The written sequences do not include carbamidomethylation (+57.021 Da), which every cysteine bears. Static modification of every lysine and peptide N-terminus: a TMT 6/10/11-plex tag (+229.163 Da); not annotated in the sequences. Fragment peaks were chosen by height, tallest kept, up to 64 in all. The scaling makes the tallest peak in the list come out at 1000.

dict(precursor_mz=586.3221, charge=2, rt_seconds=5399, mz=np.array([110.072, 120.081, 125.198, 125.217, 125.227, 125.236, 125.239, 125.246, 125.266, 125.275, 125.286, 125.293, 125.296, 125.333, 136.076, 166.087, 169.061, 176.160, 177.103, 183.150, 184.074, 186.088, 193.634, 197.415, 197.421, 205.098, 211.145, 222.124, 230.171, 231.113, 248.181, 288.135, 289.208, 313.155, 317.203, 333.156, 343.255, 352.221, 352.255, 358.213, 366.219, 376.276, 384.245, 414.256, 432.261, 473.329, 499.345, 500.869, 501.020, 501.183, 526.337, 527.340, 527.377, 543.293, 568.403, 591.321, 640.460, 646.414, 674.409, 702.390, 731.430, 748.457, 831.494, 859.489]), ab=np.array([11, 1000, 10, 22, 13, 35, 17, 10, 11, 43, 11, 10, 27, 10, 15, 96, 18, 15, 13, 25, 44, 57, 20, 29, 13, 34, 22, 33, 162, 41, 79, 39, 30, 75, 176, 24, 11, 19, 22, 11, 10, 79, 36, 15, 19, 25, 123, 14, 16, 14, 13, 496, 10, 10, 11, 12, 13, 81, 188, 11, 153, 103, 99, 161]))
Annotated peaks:
ion	m/z
Imm-F	120.081
b(3)	527.340
b(4)	674.409
b(1)	317.203
whole tag	230.171
b(6)	859.489
b(5)	731.430
a(3)	499.345
a(6)	831.494
y(1)	166.087
a(4)	646.414
y(2)	313.155
GQ internal	186.088
FG internal	205.098
a(1)	289.208
PL-CO internal	183.150
FGQ internal	333.156
PL internal	211.145
b(2)	414.256
FG-CO internal	177.103
PLF internal	358.213
PLFGQ internal	543.293
Sequence: SPLFGQFF, 0.99
Molecular formula: C56[13C]4H83N10[15N]O13; Calculated mass: 1170.6276 Da; Mass error: +1.7 ppm; Cleavages seen: 7 of 7; Precursor neutral mass: 1170.630 Da; Termini: one end was not made by the enzyme; Order taken from the database: none

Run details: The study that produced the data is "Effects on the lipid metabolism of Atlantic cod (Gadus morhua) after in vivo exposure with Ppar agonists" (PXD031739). The sample was prepared from Gadus morhua. Liver lysed in urea, trypsin digested, TMT 10-plex labelled, high-pH reversed-phase fractionated into 8 fractions, 2-hour nano-LC gradient, Q Exactive HF. Conditions of this sample: material: liver. Proteins were cut into peptides with trypsin. Fragmented using HCD.